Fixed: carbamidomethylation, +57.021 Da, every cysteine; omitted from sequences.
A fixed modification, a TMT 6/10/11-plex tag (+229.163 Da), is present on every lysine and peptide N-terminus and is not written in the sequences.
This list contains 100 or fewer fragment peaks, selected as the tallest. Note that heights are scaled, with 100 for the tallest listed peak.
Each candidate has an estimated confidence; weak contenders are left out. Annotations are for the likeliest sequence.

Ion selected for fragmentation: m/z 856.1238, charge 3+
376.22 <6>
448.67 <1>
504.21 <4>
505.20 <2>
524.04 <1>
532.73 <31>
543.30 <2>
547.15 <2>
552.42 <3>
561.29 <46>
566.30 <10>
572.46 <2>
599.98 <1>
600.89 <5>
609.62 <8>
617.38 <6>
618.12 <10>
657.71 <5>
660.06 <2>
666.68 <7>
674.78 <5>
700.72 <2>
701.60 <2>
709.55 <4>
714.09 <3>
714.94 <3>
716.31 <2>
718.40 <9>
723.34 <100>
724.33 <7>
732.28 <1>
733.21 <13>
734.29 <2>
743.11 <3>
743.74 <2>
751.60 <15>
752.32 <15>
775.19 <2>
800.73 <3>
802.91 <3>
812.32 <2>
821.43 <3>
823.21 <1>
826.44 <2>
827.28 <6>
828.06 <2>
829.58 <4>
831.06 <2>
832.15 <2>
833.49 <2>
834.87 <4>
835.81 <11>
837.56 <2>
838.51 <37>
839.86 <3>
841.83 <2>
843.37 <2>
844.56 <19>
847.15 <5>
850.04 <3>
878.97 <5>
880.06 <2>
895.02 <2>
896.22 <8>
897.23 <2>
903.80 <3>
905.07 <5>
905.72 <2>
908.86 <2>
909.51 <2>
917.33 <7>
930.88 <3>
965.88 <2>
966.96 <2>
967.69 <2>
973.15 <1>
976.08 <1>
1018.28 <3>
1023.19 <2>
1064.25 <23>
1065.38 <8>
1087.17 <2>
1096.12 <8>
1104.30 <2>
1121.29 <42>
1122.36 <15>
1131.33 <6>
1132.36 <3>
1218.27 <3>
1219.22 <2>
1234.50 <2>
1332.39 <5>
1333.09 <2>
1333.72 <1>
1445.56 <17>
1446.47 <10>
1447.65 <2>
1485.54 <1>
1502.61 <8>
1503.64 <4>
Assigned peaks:
| m/z | ion |
|---|---|
| 504.21 | y2 +QK |
| 618.12 | y3 +N |
| 733.21 | y4 +D |
| 896.22 | y5 +Y |
| 1064.25 | y7 +PA |
| 532.73 | y7²⁺ |
| 1121.29 | y8 +G |
| 561.29 | y8²⁺ |
| 1234.50 | y9 +I |
| 674.78 | y10²⁺ +N |
| 718.40 | y11²⁺ +S |
| 1018.28 | b7 |
| 1131.33 | b8 +L |
| 566.30 | b8²⁺ |
| 1332.39 | b10 +SN |
| 666.68 | b10²⁺ |
| 1445.56 | b11 +I |
| 723.34 | b11²⁺ |
| 1502.61 | b12 +G |
| 751.60 | b12²⁺ |
| 835.81 | b14²⁺ +PA |
| 917.33 | b15²⁺ +Y |
| 1096.12 | b18²⁺ +DNQ |
| 734.29 | y4 isotope |
| 897.23 | y5 isotope |
| 1065.38 | y7 isotope |
| 1122.36 | y8 isotope |
| 1132.36 | b8 isotope |
| 1446.47 | b11 isotope |
| 1503.64 | b12 isotope |
Possible sequences:
* FGLLDQDLSNIGPAYDNQK, 99%
Modified residues: only the fixed ones | Formula: C109[13C]8H182N26[15N]2O36 | Theoretical neutral mass: 2565.3481 Da | Precursor mass error: +0.6 ppm | Explained intensity: 63% | Bonds covered: 11 of 18 | From protein: Set1/Ash2 histone methyltransferase complex subunit ASH2 (Ash2l, Q91X20) | Residues: 249-267

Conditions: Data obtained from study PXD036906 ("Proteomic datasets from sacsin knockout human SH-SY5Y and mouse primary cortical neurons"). Organism(s): Mus musculus. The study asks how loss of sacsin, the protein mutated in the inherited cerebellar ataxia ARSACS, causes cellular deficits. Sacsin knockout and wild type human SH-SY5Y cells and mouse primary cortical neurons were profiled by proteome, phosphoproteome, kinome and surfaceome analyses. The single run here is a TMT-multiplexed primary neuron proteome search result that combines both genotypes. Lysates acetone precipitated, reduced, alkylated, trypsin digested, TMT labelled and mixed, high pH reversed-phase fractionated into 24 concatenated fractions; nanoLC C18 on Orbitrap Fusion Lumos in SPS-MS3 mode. Proteins were cut into peptides with trypsin. Fragmentation was done with CID. Fragment masses are of low resolution, good to about 0.5 m/z.